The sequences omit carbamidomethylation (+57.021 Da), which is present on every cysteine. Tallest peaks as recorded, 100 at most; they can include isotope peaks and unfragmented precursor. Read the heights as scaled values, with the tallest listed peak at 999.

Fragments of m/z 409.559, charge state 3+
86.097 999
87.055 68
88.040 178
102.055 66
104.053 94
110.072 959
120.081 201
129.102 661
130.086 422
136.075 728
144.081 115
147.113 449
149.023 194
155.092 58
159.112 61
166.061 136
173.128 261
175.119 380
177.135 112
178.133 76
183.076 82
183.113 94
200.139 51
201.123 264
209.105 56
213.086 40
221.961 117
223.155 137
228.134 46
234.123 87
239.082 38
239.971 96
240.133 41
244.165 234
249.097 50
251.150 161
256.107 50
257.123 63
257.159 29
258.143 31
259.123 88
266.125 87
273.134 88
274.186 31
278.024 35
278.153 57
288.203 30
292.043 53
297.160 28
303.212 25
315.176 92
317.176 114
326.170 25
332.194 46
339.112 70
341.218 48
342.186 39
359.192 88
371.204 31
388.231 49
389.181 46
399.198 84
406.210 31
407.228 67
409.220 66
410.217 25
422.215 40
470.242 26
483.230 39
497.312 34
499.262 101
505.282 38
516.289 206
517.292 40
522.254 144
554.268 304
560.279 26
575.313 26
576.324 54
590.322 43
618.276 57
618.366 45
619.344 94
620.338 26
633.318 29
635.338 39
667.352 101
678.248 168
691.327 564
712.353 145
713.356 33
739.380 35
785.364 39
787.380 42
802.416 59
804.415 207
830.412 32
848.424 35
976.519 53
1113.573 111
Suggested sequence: LHANRPDLYK (fairly confident, 95%)
Elemental formula: C55H87N17O15; Calculated monoisotopic mass: 1225.6568 Da; Intensity explained: 43%; Bond coverage: 5 of 9; Source protein: Mannose-6-phosphate isomerase (A0A3Q0KIY2); Location: 111-120; Observed mass: 1225.655 Da
Labelled peaks: 86.097 is immonium L/I, 87.055 is immonium N, 88.040 is immonium D, 110.072 is immonium H, 129.102 is y1-18, 130.086 is y1-17, 136.075 is immonium Y, 147.113 is y1, 223.155 is a2, 251.150 is b2, 326.170 is int. PDL, 342.186 is int. ANR, 483.230 is int. NRPD, 635.338 is y5, 787.380 is b7-17, 804.415 is b7, 976.519 is y8, 1113.573 is y9

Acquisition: Species: Schistosoma mansoni. Conditions of this sample: material: male head; time: adult, 45 days after mouse infection; sex: male. Protease: trypsin.